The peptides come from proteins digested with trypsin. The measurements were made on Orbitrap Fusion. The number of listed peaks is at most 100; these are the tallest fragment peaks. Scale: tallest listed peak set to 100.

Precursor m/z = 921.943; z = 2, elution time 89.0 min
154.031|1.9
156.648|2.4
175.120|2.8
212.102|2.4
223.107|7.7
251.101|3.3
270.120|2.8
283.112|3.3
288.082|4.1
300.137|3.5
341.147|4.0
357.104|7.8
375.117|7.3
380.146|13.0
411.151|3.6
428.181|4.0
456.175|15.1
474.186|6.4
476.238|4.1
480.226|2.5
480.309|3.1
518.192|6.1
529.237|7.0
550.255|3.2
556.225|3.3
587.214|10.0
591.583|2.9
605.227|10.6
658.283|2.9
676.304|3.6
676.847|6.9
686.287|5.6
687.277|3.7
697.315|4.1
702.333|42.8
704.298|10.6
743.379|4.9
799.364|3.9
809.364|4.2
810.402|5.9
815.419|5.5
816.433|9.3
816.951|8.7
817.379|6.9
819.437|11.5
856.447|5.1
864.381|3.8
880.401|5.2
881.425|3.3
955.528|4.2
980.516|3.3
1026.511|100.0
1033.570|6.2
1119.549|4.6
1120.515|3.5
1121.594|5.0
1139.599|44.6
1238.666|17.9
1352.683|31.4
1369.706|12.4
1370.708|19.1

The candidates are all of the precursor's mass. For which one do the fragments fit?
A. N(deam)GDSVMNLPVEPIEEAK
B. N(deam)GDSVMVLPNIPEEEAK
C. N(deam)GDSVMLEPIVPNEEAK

N(deam)GDSVMVLPNIPEEEAK, listed as B.

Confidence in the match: 0.98
Peak labels: int. PN at 212.102; b3 at 288.082; b4-H2O at 357.104; b4 at 375.117; b5-H2O at 456.175; b5 at 474.186; y4 at 476.238; int. PEEEA at 556.225; b6-H2O at 587.214; b6 at 605.227; a7 at 676.304; y12-NH3(2+) at 676.847; b7-H2O at 686.287; y6 at 702.333; b7 at 704.298; b8-H2O at 799.364; y7 at 815.419; b8 at 817.379; y9 at 1026.511; y10-H2O at 1121.594; y10 at 1139.599; y11 at 1238.666; y12-NH3 at 1352.683; y12 at 1369.706; y12 13C at 1370.708